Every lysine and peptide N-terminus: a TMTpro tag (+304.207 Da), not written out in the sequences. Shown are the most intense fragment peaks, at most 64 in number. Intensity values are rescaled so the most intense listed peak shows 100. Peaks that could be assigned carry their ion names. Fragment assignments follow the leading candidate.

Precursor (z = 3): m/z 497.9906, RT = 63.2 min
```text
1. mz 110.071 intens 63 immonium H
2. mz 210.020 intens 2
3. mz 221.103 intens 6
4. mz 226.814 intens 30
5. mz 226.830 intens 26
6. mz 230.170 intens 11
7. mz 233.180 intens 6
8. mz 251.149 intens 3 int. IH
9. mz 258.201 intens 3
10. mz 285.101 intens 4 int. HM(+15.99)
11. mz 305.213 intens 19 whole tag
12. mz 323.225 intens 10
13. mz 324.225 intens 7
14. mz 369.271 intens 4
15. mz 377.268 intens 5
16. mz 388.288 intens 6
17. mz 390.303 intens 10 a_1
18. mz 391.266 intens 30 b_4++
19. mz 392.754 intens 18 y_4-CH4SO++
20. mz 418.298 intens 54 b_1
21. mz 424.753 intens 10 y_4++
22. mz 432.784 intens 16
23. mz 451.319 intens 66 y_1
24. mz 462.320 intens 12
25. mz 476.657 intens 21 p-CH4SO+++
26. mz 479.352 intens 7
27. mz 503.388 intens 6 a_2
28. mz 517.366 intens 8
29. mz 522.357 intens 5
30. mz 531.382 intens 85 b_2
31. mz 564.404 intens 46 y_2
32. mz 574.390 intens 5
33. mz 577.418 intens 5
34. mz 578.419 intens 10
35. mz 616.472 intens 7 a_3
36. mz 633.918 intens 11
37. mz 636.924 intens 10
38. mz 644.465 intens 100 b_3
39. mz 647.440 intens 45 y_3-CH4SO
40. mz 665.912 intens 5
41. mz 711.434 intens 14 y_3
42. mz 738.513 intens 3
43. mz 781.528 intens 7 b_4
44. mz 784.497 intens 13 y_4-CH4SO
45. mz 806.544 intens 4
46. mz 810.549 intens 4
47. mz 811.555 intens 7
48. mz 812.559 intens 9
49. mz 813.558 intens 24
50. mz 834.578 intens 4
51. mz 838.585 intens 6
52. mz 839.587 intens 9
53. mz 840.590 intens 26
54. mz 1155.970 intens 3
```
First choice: LIIHM(+15.99)IK
Probability: 99%
Molecular formula: C57[13C]14H124N12[15N]4O15S
Monoisotopic mass: 1490.9504 Da
Mass error: -0.3 ppm
Matched intensity: 67%
Bonds covered: 6 of 6
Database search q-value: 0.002

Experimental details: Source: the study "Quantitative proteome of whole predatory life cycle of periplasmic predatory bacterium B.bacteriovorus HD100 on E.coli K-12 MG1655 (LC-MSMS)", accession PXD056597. Organism(s): Bdellovibrio bacteriovorus HD100. Recorded for this sample: strain: HD100 and K-12 MG1655; material: cell pellet; genotype: wild type; medium: Ca/HEPES buffer. Enzyme used for proteolysis: trypsin. The instrument in this experiment was Orbitrap Fusion Lumos.